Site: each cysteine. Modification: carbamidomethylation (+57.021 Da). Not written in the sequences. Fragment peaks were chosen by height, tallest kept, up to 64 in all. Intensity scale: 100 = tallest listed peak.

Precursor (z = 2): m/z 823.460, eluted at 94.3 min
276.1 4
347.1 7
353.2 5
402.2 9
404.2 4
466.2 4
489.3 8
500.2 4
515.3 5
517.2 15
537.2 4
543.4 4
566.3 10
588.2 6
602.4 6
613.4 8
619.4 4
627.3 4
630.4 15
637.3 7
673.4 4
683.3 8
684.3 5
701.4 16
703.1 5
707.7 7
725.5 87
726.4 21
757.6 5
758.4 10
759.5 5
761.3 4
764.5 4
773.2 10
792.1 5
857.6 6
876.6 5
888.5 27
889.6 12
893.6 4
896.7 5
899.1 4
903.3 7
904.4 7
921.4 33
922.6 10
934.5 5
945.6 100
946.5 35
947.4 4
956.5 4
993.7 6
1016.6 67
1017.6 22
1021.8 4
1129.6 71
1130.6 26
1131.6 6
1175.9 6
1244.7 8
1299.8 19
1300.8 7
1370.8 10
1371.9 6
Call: M[+15.9949]QAGILAGYPLINLR
Certainty: almost certain
Chemical formula: C74H124N20O20S
Theoretical neutral mass: 1644.9021 Da
Share of listed intensity explained: 80%
Bond coverage: 10 of 14
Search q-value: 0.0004
Taxon: Mesomycoplasma hyopneumoniae
Measured neutral mass: 1644.905 Da
Order not shown by the fragments: M1-Q2, P10-L11, N13-R15
Fragment assignments: 276.1: b2; 347.1: b3; 402.2: y3; 404.2: b4; 489.3: a5; 500.2: b5-NH3; 515.3: y4; 517.2: b5; 602.4: a6; 613.4: b6-NH3; 630.4: b6; 673.4: a7; 683.3: b7-H2O; 701.4: b7; 725.5: y6; 726.4: y6+i; 758.4: b8; 759.5: b8+i; 888.5: y7; 889.6: y7+i; 921.4: b9; 945.6: y8; 946.5: y8+i; 1016.6: y9; 1017.6: y9+i; 1129.6: y10; 1130.6: y10+i; 1131.6: b11; 1244.7: b12; 1299.8: y12; 1300.8: y12+i; 1370.8: y13; 1371.9: y13+i

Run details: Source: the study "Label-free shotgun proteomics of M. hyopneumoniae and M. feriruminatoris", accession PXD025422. The study covers Mesomycoplasma hyopneumoniae 232 and Mycoplasma feriruminatoris. The sample: strain: 232; material: cells; medium: Hayflick medium without glucose with 0.5% sodium pyruvate; time: 48 h growth. Digestion: trypsin. Instrument: LTQ Orbitrap Velos (fragmentation by CID). MS2 resolution: low (0.5 m/z tolerance).